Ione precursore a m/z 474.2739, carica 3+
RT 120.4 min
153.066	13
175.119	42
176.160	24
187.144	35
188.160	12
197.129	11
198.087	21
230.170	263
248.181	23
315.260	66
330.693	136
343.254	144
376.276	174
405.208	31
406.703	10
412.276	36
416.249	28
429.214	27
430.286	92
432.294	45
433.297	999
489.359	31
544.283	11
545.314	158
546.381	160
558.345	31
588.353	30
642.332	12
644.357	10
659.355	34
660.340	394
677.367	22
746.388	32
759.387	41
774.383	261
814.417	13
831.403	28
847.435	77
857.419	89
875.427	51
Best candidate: [+229.1629]-LSDDNTIGK[+229.1629]
Chance of being right: 0.99
Calculated monoisotopic mass: 1419.7975 Da | Share of listed intensity explained: 81% | Bonds covered: 8 of 8 | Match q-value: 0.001 | From protein: Spectrin alpha chain, non-erythrocytic 1 (SPTAN1, Q13813) | Location: 1830-1838 | Protein's organism: Homo sapiens | Neutral mass: 1419.800 Da
Assignments: 230.170: cleaved tag, 315.260: a1, 343.254: b1, 376.276: y1, 412.276: b2-H2O, 430.286: b2, 433.297: y2, 545.314: b3, 546.381: y3, 642.332: b4-H2O, 660.340: b4, 746.388: a5, 774.383: b5, 847.435: a6, 857.419: b6-H2O, 875.427: b6

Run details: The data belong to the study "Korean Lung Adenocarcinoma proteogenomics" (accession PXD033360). Species sampled: Homo sapiens. Conditions of this sample: material: lung tissue; clinical group: never-smoker lung adenocarcinoma without EGFR or ALK alteration; extract: tryptic peptides, high-pH reversed-phase fraction, global proteome; fraction: 13. Proteins were cut into peptides with trypsin. Peptides were fragmented with HCD and the spectra were recorded on Q Exactive.